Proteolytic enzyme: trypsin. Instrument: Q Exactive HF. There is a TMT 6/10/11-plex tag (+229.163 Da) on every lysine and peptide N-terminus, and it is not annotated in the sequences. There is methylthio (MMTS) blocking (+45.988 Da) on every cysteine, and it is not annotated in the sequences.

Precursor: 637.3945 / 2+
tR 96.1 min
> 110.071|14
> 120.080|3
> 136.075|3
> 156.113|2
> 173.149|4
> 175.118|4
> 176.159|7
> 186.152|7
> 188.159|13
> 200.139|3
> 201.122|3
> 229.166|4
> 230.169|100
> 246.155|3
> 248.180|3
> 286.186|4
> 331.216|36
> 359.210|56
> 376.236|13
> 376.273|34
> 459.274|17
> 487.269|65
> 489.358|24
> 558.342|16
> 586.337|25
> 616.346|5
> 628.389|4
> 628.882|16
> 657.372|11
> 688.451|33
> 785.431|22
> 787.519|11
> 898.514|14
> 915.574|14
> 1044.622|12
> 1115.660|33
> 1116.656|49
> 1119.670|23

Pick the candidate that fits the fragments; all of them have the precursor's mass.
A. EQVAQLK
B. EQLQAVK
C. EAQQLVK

Option A, EQVAQLK. b and y ions matched to peaks: 11 for A, 6 for B and 4 for C.

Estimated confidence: confident
Assignments:
cleaved tag: 230.169
a1: 331.216
b1: 359.210
y1: 376.273
a2: 459.274
b2: 487.269
y2: 489.358
a3: 558.342
b3: 586.337
precursor-H2O^2+: 628.389
precursor-NH3^2+: 628.882
b4: 657.372
y4: 688.451
b5: 785.431
y5: 787.519
b6: 898.514
y6: 915.574